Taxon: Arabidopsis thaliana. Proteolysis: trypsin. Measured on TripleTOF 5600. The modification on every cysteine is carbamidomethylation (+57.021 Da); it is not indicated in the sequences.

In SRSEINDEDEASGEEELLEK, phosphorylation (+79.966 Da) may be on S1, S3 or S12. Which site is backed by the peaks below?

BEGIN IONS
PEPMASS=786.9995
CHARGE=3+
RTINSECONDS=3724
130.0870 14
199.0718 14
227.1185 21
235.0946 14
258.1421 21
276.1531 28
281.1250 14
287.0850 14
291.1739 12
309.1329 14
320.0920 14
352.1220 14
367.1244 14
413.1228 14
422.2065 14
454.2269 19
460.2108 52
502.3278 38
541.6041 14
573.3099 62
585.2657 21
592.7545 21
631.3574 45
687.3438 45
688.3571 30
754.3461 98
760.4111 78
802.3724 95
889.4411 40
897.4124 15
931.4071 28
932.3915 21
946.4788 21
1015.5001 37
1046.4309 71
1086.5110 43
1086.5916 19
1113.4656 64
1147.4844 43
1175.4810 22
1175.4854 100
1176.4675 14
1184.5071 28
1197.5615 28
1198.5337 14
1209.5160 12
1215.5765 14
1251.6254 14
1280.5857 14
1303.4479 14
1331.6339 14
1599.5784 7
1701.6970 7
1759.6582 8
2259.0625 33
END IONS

Position of the modification: S12. Written out: SRSEINDEDEAS(+79.97)GEEELLEK. b7 at 802.3724, b9 at 1046.4309 and y9 at 1113.4656 can be matched with the modification on S12, but not with it on S3. A modification at S12 accounts for b7 at 802.3724, b9 at 1046.4309 and y9 at 1113.4656, whereas one at S1 does not.

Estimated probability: 99%
Peak identities: {"y2": 276.1531, "y4": 502.3278, "y5": 631.3574, "y6": 760.4111, "y7": 889.4411, "y8": 946.4788, "y9": 1113.4656, "y10": 1184.5071, "y10(2+)": 592.7545, "b4": 460.2108, "b5": 573.3099, "b6": 687.3438, "b7": 802.3724, "b8": 931.4071, "b9": 1046.4309, "b10": 1175.4810, "b14": 1599.5784, "y1-17": 130.0870, "y2-18": 258.1421, "y9-98": 1015.5001, "y10-98": 1086.5110, "y11-98": 1215.5765, "b16-98": 1759.6582, "a10": 1147.4844, "precursor-98(3+)": 754.3461}